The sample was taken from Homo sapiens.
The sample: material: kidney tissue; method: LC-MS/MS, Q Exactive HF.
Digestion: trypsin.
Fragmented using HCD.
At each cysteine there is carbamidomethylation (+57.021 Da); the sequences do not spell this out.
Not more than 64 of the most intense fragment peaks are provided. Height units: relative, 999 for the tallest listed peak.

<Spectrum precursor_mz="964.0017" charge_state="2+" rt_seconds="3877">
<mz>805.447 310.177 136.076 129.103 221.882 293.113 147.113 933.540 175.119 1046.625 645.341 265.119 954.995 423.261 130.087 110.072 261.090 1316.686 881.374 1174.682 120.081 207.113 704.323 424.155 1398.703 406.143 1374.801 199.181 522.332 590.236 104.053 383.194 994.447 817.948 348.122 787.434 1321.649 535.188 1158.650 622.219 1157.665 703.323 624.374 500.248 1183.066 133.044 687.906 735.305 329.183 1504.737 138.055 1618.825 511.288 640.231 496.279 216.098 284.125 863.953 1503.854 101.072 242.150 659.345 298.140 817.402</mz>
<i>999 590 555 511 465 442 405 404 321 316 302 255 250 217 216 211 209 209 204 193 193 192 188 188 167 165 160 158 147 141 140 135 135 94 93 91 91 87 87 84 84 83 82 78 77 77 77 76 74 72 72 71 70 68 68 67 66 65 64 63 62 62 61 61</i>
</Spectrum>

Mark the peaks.
y1 +K 147.113
y2 +Y 310.177
y3 +I 423.261
y4 +V 522.332
y7 +PGE 805.447
y8 +K 933.540
y9 +L 1046.625
y10 +Q 1174.682
y12 +SL 1374.801
y12²⁺ 687.906
y13 +E 1503.854
y14²⁺ +M 817.948
b2 +EY 293.113
b3 +M 424.155
b5 +ES 640.231
b7 +LQ 881.374
b8 +L 994.447
b13 1504.737
y1-H2O 129.103
y1-NH3 130.087
y7-H2O 787.434
y10-NH3 1157.665
b3-H2O 406.143
b4-H2O 535.188
b5-H2O 622.219
b6-H2O 735.305
a2 265.119
prec-H2O²⁺ 954.995
int. LQ 242.150
int. ME 261.090
int. PGE 284.125
int. SLQ 329.183
int. MES 348.122
int. PGEV 383.194
int. PGEVI 496.279
int. PGEVIY 659.345
imm(Q) 101.072
imm(M) 104.053
imm(Y) 136.076

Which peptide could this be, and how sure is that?
EYMESLQLKPGEVIYK
Confidence in the match: 99%
Other contenders: none in contention

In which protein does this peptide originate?
Palmitoyltransferase ZDHHC7 (ZDHHC7, Q9NXF8), residues 116 to 131.

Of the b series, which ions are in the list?
b2, b3, b5, b7, b8 and b13.

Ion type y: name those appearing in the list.
y1, y2, y3, y4, y7, y8, y9, y10, y12, y13 and y14.